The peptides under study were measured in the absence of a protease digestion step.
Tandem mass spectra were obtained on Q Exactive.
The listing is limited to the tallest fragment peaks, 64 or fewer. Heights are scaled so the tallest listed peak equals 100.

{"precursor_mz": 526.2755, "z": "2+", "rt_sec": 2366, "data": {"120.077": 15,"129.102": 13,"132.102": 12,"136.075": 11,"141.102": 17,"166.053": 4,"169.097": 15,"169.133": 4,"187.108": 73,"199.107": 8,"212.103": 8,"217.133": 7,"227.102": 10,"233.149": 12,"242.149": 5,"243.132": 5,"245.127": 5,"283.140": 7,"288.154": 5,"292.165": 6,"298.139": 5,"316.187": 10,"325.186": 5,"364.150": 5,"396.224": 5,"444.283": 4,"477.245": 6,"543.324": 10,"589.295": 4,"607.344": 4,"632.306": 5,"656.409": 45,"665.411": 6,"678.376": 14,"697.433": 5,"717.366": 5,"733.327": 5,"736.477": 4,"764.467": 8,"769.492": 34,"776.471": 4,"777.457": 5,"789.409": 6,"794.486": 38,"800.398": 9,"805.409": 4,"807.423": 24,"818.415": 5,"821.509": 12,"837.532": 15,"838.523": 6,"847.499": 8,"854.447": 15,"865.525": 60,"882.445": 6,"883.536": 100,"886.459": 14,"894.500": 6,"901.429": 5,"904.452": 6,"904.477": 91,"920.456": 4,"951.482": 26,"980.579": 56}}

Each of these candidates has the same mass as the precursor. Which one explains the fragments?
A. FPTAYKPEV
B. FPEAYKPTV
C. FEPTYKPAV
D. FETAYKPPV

Candidate B.

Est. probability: 0.99
Ions assigned: {"904.477": "y8", "807.423": "y7", "678.376": "y6", "886.459": "y8-H2O", "136.075": "Y immonium", "316.187": "y3", "217.133": "a2", "789.409": "y7-H2O", "245.127": "b2", "364.150": "int. EAY", "298.139": "int. PEA", "589.295": "int. PEAYK", "444.283": "y4", "607.344": "y5"}
Likely co-fragmented peptide: APNLIRVTPA, charge 2, m/z 526.32; its peaks: b2 169.097, y2 187.108, b3 283.140, y3 288.154, b4 396.224, y5 543.324, y6 656.409, b6 665.411, y7 769.492, b8 865.525, y8 883.536